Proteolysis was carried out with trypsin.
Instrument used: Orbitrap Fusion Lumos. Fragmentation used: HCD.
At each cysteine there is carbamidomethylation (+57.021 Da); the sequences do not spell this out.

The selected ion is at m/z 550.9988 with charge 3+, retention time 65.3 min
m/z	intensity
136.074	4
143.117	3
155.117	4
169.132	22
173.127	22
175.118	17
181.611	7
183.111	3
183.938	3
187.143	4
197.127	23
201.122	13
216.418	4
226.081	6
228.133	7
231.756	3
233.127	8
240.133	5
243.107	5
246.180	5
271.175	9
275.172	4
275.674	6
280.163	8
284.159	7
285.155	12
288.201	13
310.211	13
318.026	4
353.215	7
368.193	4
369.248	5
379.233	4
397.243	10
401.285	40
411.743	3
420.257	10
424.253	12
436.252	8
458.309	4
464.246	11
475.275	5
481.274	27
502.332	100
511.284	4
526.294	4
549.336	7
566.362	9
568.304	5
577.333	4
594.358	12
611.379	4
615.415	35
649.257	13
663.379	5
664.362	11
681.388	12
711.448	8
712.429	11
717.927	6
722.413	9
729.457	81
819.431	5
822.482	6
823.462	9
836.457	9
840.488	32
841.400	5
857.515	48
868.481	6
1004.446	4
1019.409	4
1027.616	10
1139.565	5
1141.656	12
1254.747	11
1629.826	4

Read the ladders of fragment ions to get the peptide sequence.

In neutral form, the 3+ precursor at m/z 550.9988 has a mass of 1649.975 Da.

From the C-terminus, the y series, with water plus one proton (19.018) as its origin:
y1 175.118: +156.100 = R
y2 288.201: +113.083 = L/I
y3 401.285: +113.084 = L/I
y4 502.332: +101.047 = T
y5 615.415: +113.083 = L/I
y6 729.457: +114.042 = N
y7 857.515: +128.058 = Q
y9 1027.616: +170.101 = maybe A + V, or G + L/I; order not shown
y10 1141.656: +114.040 = N
y11 1254.747: +113.091 = L/I
The whole peptide (MH+) lies 396.23 above the last y ion, matching a gap of unknown composition

The b ladder begins at 1.007 (a proton) and is read from the N-terminus:
b2 201.122: +200.115 = maybe L/I + S, or T + V; order not shown
b4 397.243: +196.121 = maybe P + V; order not shown
b? 681.388: +284.145 = maybe F + H, or Q + R; order not shown

Given the precursor mass, the b ion at 681.388 and the y ion at 1027.616 break bonds that are 57.01 apart: G
Given the precursor mass, the b ion at 681.388 and the y ion at 857.515 break bonds that are 113.09 apart: L/I

That gives (200.115 Da)(196.121 Da)LNGLQNLTLLR; these steps do not settle the rest. Read L as L or I.

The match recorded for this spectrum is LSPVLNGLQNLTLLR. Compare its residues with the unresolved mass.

LS weighs 200.116, for the gap of 200.115.
PV weighs 196.121, for the gap of 196.121.
Calculated mass 1649.983 Da; observed 1649.975 Da.

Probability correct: 99%
Peak identities:
502.332: y4
729.457: y6
857.515: y7
401.285: y3
615.415: y5
840.488: y7-NH3
481.274: int. PVLNG
197.127: int. PV
169.132: int. PV-CO
173.127: a2
175.118: y1
310.211: int. PVL
201.122: b2
288.201: y2
285.155: int. LNG
681.388: b7
1141.656: y10
424.253: int. PVLN
594.358: int. PVLNGL
712.429: y6-NH3
1254.747: y11
664.362: b7-NH3
397.243: b4
420.257: y7-H2O++
1027.616: y9
271.175: y2-NH3
280.163: b3-H2O
711.448: y6-H2O
228.133: int. LN
284.159: int. SPV
243.107: int. QN
663.379: b7-H2O
369.248: a4
379.233: b4-H2O
183.111: b2-H2O